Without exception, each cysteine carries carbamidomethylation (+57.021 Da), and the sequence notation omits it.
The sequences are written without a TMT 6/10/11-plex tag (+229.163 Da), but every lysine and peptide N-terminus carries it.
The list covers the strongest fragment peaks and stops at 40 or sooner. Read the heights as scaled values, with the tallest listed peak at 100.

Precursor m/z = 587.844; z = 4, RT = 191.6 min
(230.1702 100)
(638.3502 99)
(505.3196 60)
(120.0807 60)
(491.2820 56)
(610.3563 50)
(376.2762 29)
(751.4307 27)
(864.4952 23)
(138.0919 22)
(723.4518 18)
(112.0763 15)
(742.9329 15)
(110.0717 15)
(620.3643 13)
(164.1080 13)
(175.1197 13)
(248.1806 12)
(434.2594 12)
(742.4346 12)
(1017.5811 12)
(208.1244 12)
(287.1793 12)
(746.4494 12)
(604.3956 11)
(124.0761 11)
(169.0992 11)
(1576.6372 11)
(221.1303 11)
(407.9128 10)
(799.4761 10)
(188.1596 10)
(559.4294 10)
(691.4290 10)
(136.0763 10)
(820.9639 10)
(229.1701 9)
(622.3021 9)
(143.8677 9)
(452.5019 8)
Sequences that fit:
1. GFGFILFKDSSSVEK [99%]
Modifications: only the fixed ones
Theoretical neutral mass: 2347.3396 Da
Matched intensity: 66%
Backbone bonds with an ion: 10 of 14
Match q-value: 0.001
Species: Mus musculus
Neutral mass: 2347.347 Da
Identified fragments:
376.2762 y1
505.3196 y2
604.3956 y3
691.4290 y4
742.9329 y9++
799.4761 y10++
434.2594 b2
491.2820 b3
638.3502 b4
751.4307 b5
742.4346 b9++
820.9639 b11-NH3++
610.3563 a4
620.3643 FKD internal
120.0807 F immonium
230.1702 intact tag

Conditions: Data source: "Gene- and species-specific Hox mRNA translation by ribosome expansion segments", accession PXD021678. Sample origin: Mus musculus. The sample: strain: C3H/10T1/2; material: cell lysate; extract: 4xS1m aptamer RNA pulldown, RNase A eluate. Proteolytic enzyme: trypsin. Instrument = LTQ Orbitrap Elite; fragmentation = HCD.